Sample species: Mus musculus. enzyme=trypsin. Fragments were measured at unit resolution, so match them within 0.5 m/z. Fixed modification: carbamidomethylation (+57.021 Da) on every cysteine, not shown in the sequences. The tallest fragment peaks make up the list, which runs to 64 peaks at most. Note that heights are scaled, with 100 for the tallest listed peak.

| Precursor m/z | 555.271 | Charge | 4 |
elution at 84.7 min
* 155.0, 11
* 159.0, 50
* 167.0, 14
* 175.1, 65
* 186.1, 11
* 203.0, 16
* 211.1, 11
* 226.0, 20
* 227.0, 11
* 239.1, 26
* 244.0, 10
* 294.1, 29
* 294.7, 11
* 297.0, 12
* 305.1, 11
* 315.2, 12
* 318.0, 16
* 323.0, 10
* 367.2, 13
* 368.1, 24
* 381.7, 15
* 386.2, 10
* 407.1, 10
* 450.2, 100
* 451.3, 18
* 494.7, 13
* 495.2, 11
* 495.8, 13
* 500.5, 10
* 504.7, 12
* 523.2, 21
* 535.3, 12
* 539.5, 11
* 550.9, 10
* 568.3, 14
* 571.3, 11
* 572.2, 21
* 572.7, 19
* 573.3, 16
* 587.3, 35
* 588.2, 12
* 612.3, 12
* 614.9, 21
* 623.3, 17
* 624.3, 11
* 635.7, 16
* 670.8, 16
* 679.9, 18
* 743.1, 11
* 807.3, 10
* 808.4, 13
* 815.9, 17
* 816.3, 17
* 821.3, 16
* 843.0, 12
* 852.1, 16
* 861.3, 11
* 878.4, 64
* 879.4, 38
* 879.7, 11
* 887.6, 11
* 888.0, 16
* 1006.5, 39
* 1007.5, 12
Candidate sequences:
#1 MADKAASWLTHQGSFHGAFR (99%)
Mods: none | Chemical formula: C99H144N30O27S | Theoretical neutral mass: 2217.0538 Da | Bonds covered: 12 of 19 | Observed mass: 2217.055 Da | Order not shown by the fragments: M1-A2, K4-A6, S7-W8, L9-T10, G17-F19
Peak annotations:
159.0,immonium W
175.1,y1
203.0,b2
305.1,y2-NH3
318.0,b3
450.2,y4
451.3,y4 isotope
550.9,precursor-H2O 4+
572.2,y10 2+
587.3,y5
743.1,b14 2+
815.9,y14 2+
821.3,y7
861.3,b8
878.4,y8
879.4,y8 isotope
1006.5,y9
1007.5,y9 isotope